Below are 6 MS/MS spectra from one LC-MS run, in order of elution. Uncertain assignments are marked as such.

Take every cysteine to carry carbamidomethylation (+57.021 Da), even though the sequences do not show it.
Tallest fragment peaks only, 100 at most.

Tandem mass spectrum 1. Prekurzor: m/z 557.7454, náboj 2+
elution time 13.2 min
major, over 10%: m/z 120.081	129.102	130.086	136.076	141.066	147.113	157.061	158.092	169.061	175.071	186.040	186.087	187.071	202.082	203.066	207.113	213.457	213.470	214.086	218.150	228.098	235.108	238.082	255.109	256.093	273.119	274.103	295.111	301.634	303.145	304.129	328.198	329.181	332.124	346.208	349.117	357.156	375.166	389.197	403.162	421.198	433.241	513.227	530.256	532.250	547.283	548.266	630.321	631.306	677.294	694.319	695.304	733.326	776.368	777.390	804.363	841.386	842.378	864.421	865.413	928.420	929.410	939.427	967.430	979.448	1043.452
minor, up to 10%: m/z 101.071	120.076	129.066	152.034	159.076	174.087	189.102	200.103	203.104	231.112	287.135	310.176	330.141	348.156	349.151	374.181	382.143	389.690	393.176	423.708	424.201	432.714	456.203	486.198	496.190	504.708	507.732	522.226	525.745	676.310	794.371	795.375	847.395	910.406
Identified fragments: 147.113 y1 +K | 218.150 y2 +A | 346.208 y3 +Q | 433.241 y4 +S | 547.283 y5 +N | 694.319 y6 +M(+15.99) | 841.386 y7 +F | 421.198 y7^2 | 928.420 y8 +S | 1043.452 y9 +N(+0.98) | 522.226 y9^2 | 187.071 b2 +AN(+0.98) | 274.103 b3 +S | 129.102 y1-18 | 130.086 y1-17 | 328.198 y3-18 | 329.181 y3-17 | 530.256 y5-17 | 630.321 y6-64 | 676.310 y6-18 | 677.294 y6-17 | 777.390 y7-64 | 389.197 y7-64^2 | 864.421 y8-64 | 910.406 y8-18 | 456.203 y8-17^2 | 979.448 y9-64 | 513.227 y9-18^2 | 169.061 b2-18 | 256.093 b3-18 | 403.162 b4-18 | 159.076 a2 | 525.745 precursor-64^2 | 174.087 internal NS-28 | 175.071 internal N(+0.98)S-28 | 200.103 internal QA | 202.082 internal NS | 203.066 internal N(+0.98)S | 207.113 internal SF-28 | 235.108 internal SF | 287.135 internal SQA | 295.111 internal FM(+15.99) | 330.141 internal NSQ | 349.117 internal M(+15.99)NS | 382.143 internal SFM(+15.99) | 496.190 internal SFM(+15.99)N | 101.071 imm(Q) | 120.081 imm(F)
Candidates:
1. AN(+0.98)SFM(+15.99)NSQAK - 95%
Monoisotopic mass: 1113.4761 Da
Precursor error: +0.2 ppm

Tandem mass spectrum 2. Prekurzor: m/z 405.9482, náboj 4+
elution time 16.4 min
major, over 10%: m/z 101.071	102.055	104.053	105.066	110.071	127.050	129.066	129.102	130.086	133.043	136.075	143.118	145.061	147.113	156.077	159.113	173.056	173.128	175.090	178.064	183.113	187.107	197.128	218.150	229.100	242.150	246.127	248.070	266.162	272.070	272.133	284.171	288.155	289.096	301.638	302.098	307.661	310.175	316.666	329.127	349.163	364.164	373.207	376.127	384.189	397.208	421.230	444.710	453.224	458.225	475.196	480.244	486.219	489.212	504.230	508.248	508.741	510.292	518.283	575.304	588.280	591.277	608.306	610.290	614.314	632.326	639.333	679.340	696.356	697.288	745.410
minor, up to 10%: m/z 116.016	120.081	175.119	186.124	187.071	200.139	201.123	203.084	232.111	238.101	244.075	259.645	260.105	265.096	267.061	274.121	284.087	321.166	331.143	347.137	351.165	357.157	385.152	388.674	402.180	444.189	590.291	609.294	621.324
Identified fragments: 147.113 y1 +K | 284.171 y2 +H | 421.230 y3 +H | 518.283 y4 +P | 259.645 y4^2 | 575.304 y5 +G | 288.155 y5^2 | 632.326 y6 +G | 316.666 y6^2 | 745.410 y7 +L | 373.207 y7^2 | 453.224 y8^2 +C | 187.107 b2 +VS | 347.137 b3 +C | 475.196 b4 +Q | 588.280 b5 +L | 129.102 y1-18 | 130.086 y1-17 | 266.162 y2-18 | 444.710 y8-17^2 | 508.741 y9-17^2 | 329.127 b3-18 | 159.113 a2 | 331.143 internal CLG | 349.163 internal GGPH | 376.127 internal SCQ | 402.180 internal CQL | 489.212 internal SCQL | 101.071 imm(Q) | 110.071 imm(H) | 133.043 imm(C(cam))
Candidates:
1. VSCQLQCLGGPHHK - 99%
Monoisotopic mass: 1619.7661 Da
Precursor error: -1.5 ppm

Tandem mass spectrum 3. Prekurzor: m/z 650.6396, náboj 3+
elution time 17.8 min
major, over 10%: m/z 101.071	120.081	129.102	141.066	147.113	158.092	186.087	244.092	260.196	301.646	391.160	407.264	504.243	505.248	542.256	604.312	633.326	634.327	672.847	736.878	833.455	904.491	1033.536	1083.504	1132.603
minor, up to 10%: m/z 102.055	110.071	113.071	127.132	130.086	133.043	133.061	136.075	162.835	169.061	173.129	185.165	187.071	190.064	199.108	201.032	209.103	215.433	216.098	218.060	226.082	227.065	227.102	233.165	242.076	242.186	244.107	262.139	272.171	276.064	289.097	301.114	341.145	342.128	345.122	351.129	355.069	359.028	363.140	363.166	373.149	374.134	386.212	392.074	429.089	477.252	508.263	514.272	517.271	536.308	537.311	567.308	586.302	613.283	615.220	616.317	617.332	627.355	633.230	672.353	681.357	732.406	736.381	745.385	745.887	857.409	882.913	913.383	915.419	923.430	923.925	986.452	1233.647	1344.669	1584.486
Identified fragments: 147.113 y1 +K | 260.196 y2 +L | 604.312 y5 +PCS | 732.406 y6 +K | 833.455 y7 +T | 904.491 y8 +A | 1033.536 y9 +E | 517.271 y9^2 | 1132.603 y10 +V | 1233.647 y11 +T | 617.332 y11^2 | 681.357 y12^2 +Q | 745.385 y13^2 +Q | 882.913 y15^2 +DC | 186.087 b2 +NA | 301.114 b3 +D | 129.102 y1-18 | 130.086 y1-17 | 242.186 y2-18 | 586.302 y5-18 | 508.263 y9-18^2 | 1344.669 y12-17 | 672.353 y12-18^2 | 672.847 y12-17^2 | 736.381 y13-18^2 | 736.878 y13-17^2 | 169.061 b2-17 | 158.092 a2 | 345.122 internal PCS | 101.071 imm(Q) | 102.055 imm(E) | 133.043 imm(C(cam)) | 745.887 y13^2 M+1
Candidates:
1. NADCQQTVEATKPCSLK - 99%
Monoisotopic mass: 1948.8983 Da
Precursor error: -0.7 ppm

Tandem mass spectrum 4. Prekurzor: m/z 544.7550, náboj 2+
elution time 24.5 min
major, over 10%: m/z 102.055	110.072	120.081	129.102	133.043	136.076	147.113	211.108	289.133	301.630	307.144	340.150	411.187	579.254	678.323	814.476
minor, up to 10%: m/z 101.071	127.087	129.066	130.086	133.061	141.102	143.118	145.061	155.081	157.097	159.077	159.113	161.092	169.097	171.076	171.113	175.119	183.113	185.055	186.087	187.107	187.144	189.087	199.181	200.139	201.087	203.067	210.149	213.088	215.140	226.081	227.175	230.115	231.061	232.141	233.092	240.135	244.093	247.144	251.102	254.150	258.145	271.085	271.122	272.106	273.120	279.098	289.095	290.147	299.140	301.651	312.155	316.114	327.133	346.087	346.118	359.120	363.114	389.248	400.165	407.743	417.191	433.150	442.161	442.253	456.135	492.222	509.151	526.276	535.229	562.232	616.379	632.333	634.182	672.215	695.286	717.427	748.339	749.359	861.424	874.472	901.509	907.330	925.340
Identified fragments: 147.113 y1 +K | 307.144 y2 +C | 492.222 y4 +GQ | 579.254 y5 +S | 678.323 y6 +V | 749.359 y7 +A | 211.108 b2 +LN(-17.03) | 340.150 b3 +E | 411.187 b4 +A | 129.102 y1-18 | 130.086 y1-17 | 289.133 y2-18 | 417.191 y3-18 | 562.232 y5-17 | 183.113 a2 | 312.155 a3 | 240.135 internal AVS-18 | 258.145 internal AVS | 273.120 internal SGQ | 346.118 internal GQC | 433.150 internal SGQC | 101.071 imm(Q) | 102.055 imm(E) | 133.043 imm(C(cam))
Candidates:
1. LN(-17.03)EAVSGQCK - 75%

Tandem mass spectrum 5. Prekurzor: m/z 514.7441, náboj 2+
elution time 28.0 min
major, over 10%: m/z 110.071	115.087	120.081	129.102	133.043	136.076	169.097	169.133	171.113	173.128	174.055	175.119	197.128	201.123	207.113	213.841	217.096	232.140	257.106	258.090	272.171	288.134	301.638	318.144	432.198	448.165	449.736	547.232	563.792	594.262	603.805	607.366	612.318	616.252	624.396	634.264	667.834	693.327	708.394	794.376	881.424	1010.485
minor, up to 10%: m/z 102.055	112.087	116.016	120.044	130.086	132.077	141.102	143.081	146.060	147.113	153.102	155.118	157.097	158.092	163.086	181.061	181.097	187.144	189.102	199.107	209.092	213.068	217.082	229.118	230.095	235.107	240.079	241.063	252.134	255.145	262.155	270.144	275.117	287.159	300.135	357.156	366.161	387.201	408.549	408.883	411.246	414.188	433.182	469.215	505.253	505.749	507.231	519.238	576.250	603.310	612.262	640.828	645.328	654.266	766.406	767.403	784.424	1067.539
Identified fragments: 175.119 y1 +R | 232.140 y2 +G | 507.231 y4 +GW(+31.99) | 594.262 y5 +S | 693.327 y6 +V | 794.376 y7 +T | 235.107 b2 +FS | 158.092 y1-17 | 432.198 y3-18 | 433.182 y3-17 | 576.250 y5-18 | 217.096 b2-18 | 318.144 b3-18 | 207.113 a2 | 112.087 imm(R-17) | 120.081 imm(F)
Candidates:
1. FSTVSGW(+31.99)GR - 90%
Monoisotopic mass: 1027.4723 Da
Precursor error: +1.3 ppm

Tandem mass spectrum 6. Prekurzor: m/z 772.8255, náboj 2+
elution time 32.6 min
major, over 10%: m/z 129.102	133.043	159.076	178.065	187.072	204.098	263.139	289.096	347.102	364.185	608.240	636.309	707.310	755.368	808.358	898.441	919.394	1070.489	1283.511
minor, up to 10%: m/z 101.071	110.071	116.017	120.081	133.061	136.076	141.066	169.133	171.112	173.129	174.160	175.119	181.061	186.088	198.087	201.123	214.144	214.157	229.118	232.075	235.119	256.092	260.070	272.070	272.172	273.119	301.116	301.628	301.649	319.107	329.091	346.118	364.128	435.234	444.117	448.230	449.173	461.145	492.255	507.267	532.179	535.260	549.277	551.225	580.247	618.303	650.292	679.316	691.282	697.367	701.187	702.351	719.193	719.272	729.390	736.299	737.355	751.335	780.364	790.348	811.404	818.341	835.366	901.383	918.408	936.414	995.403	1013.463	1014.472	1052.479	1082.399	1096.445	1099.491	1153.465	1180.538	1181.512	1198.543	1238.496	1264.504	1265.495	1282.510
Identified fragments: 263.139 y2 +PF | 364.185 y3 +T | 697.367 y6 +PHV | 811.404 y8 +GG | 898.441 y9 +S | 1013.463 y10 +D | 1070.489 y11 +G | 1198.543 y12 +Q | 187.072 b2 +DA | 347.102 b3 +C | 532.179 b5 +QG | 1082.399 b11 | 1282.510 b13 +VT | 1052.479 y11-18 | 1180.538 y12-18 | 1181.512 y12-17 | 329.091 b3-18 | 1264.504 b13-18 | 1265.495 b13-17 | 159.076 a2 | 319.107 a3 | 301.116 internal QGD | 346.118 internal CQG | 435.234 internal PHVT | 461.145 internal CQGD | 101.071 imm(Q) | 110.071 imm(H) | 120.081 imm(F) | 133.043 imm(C(cam)) | 1014.472 y10 M+1 | 1283.511 b13 M+1
Candidates:
1. DACQGDSGGPHVTPF - 99%
Monoisotopic mass: 1543.6362 Da
Precursor error: +0.2 ppm
From protein: coagulation factor Xa (f10.L, Q6PAG2)
Protein positions: 404-418
Protein's organism: Xenopus laevis

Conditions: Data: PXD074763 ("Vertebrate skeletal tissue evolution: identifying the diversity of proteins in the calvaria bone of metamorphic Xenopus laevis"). Sample species: Xenopus laevis. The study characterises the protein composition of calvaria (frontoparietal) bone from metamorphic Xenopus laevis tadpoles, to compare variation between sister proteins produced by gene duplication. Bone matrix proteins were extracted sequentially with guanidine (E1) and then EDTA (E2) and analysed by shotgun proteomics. Stage NF60 calvaria cleaned with collagenase/trypsin and dried, chondroitinase-treated, then extracted sequentially with 4 M guanidine (E1) and 0.5 M EDTA (E2). SP3 cleanup and trypsin digestion, reversed-phase nanoLC on UltiMate 3000 with Q Exactive HF-X, HCD. Conditions of this sample: material: calvaria bone (frontoparietal); time: stage NF60 (metamorphic tadpole). Digested with trypsin. MS2 spectra: HCD, acquired on Q Exactive HF-X.